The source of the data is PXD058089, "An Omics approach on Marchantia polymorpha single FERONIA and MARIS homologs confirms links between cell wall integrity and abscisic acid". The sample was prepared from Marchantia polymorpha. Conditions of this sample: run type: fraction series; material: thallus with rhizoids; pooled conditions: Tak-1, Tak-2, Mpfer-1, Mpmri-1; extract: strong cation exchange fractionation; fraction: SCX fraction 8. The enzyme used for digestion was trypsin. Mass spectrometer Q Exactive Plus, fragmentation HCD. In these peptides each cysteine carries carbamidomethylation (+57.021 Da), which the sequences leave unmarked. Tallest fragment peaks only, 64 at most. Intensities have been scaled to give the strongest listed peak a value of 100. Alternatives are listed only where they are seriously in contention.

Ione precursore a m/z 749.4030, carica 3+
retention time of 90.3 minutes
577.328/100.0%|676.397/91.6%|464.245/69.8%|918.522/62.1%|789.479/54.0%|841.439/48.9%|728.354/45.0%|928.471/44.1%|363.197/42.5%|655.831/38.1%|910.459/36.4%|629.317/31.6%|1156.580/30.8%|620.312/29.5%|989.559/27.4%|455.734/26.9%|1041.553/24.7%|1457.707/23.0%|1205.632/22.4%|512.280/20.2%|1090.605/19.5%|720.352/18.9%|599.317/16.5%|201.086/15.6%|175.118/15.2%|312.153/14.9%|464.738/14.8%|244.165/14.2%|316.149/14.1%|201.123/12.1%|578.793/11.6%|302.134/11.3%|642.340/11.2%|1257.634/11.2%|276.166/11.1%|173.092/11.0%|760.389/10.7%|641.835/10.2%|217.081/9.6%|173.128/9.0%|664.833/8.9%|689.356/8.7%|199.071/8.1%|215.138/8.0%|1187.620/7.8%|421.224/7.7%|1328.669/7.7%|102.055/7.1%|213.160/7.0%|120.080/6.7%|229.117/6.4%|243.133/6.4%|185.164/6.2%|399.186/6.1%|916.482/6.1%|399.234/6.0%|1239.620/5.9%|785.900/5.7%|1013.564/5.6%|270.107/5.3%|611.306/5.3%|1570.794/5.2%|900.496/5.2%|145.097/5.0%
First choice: RIEAEELSLDTAELVITSTR
Confidence in the match: 0.99
Formula: C95H164N26O36
Calculated monoisotopic mass: 2245.1802 Da
Matched intensity: 92%
Cleavages seen: 16 of 19
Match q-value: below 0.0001
Matched peaks:
| m/z | ion |
|---|---|
| 175.118 | y1 |
| 276.166 | y2 |
| 363.197 | y3 |
| 464.245 | y4 |
| 577.328 | y5 |
| 676.397 | y6 |
| 789.479 | y7 |
| 918.522 | y8 |
| 989.559 | y9 |
| 1090.605 | y10 |
| 1205.632 | y11 |
| 399.234 | b3 |
| 599.317 | b5 |
| 728.354 | b6 |
| 841.439 | b7 |
| 421.224 | b7^2 |
| 928.471 | b8 |
| 464.738 | b8^2 |
| 1041.553 | b9 |
| 1156.580 | b10 |
| 578.793 | b10^2 |
| 1257.634 | b11 |
| 629.317 | b11^2 |
| 1328.669 | b12 |
| 664.833 | b12^2 |
| 1457.707 | b13 |
| 1570.794 | b14 |
| 785.900 | b14^2 |
| 1187.620 | y11-H2O |
| 910.459 | b8-H2O |
| 455.734 | b8-H2O^2 |
| 512.280 | b9-H2O^2 |
| 1239.620 | b11-H2O |
| 620.312 | b11-H2O^2 |
| 655.831 | b12-H2O^2 |
| 720.352 | b13-H2O^2 |
| 1013.564 | a9 |
| 145.097 | int. TA-CO |
| 173.092 | int. TA |
| 173.128 | int. LS-CO |
| 185.164 | int. LV-CO |
| 199.071 | int. DT-H2O |
| 201.086 | int. EA |
| 201.123 | int. LS |
| 213.160 | int. LV |
| 215.138 | int. IT |
| 217.081 | int. DT |
| 229.117 | int. LD |
| 243.133 | int. IE |
| 302.134 | int. TAE |
| 316.149 | int. SLD |
| 102.055 | imm. E |